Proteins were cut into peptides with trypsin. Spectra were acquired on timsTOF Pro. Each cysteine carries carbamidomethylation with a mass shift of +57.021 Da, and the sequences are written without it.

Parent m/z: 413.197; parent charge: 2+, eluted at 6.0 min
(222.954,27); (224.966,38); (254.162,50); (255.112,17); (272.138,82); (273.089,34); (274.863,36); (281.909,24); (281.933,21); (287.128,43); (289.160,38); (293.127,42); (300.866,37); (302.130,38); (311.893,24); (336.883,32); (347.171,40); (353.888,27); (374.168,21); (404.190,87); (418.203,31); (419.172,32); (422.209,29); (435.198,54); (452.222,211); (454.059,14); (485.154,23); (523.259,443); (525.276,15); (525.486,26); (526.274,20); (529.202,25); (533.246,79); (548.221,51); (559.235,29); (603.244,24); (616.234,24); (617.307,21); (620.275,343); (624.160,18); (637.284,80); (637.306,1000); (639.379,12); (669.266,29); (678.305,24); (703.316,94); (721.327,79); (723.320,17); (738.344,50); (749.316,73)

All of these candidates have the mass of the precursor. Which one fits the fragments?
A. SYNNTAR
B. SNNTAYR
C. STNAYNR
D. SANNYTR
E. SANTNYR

It's C: STNAYNR.

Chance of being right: 99%
Peaks accounted for: 272.138 = y2-NH3, 289.160 = y2, 374.168 = b4, 404.190 = precursor-H2O++, 435.198 = y3-NH3, 452.222 = y3, 523.259 = y4, 620.275 = y5-NH3, 637.306 = y5, 721.327 = y6-NH3, 738.344 = y6